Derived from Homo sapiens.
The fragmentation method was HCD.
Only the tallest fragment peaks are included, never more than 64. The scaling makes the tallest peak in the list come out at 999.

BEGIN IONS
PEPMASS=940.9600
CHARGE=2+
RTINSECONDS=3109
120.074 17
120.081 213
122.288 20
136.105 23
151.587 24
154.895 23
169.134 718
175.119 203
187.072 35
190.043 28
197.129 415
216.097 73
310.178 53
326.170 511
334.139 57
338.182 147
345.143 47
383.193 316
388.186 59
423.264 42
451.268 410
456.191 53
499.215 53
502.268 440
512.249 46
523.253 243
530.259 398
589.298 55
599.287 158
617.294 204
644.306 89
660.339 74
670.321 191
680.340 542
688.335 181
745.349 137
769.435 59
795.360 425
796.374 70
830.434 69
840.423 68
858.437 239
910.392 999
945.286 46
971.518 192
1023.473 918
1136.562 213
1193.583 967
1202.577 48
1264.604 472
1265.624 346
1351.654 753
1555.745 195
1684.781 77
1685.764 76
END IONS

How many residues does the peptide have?
Residues: 17.

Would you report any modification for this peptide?
Modifications to report: none.

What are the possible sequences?
PVEGFSAGLIDDNDLYR (confidence 90%)

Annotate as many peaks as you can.
910.392 → y7+
1193.583 → y10+
1023.473 → y8+
1351.654 → y12+
169.134 → a2+
680.340 → y5+
326.170 → b3+
1264.604 → y11+
502.268 → a5+
795.360 → y6+
197.129 → b2+
451.268 → y3+
530.259 → b5+
383.193 → b4+
858.437 → b9+
1136.562 → y9+
120.081 → Imm-F
617.294 → b6+
175.119 → y1+
1555.745 → y14+
971.518 → b10+
670.321 → b7-H2O+
688.335 → b7+
599.287 → b6-H2O+
338.182 → y2+
745.349 → b8+
1684.781 → y15+
660.339 → a7+
216.097 → internal SAG
840.423 → b9-H2O+
334.139 → internal EGF
589.298 → a6+
512.249 → y8++
187.072 → internal EG

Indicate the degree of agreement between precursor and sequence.
The error is +5.4 ppm, given a calculated m/z of 940.9549.

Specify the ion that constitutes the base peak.
It is y7+ at m/z 910.392: the last 7 residues (DDNDLYR), charge 1+.

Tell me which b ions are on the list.
b2, b3, b4, b5, b6, b7, b8, b9 and b10.